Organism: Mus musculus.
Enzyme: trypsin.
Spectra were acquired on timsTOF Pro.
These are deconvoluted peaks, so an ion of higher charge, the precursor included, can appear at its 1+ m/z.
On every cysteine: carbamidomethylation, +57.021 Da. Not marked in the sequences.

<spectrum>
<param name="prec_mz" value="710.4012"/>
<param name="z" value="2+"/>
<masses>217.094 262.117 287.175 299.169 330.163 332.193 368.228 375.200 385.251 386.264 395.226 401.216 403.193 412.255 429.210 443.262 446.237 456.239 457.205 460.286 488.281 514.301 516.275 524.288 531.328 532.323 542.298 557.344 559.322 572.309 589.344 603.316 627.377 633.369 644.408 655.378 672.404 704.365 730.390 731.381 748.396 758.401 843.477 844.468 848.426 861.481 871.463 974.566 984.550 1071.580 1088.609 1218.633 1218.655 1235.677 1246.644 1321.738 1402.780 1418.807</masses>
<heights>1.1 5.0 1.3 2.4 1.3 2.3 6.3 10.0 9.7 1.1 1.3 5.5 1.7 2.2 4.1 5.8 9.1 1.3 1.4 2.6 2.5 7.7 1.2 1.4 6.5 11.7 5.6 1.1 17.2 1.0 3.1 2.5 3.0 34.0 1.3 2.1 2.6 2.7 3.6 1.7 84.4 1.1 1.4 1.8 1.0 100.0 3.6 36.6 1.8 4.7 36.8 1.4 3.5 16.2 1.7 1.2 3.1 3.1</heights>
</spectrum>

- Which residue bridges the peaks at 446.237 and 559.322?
  The residue matching the gap of 113.085 is leucine or isoleucine (L/I), residue mass 113.084.

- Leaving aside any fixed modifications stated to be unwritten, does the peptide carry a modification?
  No, none.

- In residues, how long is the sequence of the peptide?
  Residue count: 12.

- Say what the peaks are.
  385.251 [y3 +PLR], 532.323 [y4 +F], 633.369 [y5 +T], 748.396 [y6 +D], 861.481 [y7 +I], 974.566 [y8 +L], 1088.609 [y9 +N], 1235.677 [y10 +F], 332.193 [b3 +ALF], 446.237 [b4 +N], 559.322 [b5 +L], 672.404 [b6 +I], 368.228 [y3-NH3], 730.390 [y6-H2O], 731.381 [y6-NH3], 843.477 [y7-H2O], 1071.580 [y9-NH3], 1218.655 [y10-NH3], 429.210 [b4-NH3], 542.298 [b5-NH3], 655.378 [b6-NH3], 871.463 [b8-NH3], 531.328 [a5], 644.408 [a6], 262.117 [internal-FN], 330.163 [internal-IDT], 375.200 [internal-LFN]

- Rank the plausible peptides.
  ALFNLIDTFPLR [99%]

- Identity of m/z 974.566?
  The ion at m/z 974.566 is y8, corresponding to the last 8 residues (LIDTFPLR), charge 1+.

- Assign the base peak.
  What appears at m/z 861.481 is y7, namely the last 7 residues (IDTFPLR), charge 1+.

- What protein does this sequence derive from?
  Sushi-repeat-containing protein SRPX (Srpx, Q9R0M3), residues 437 to 448.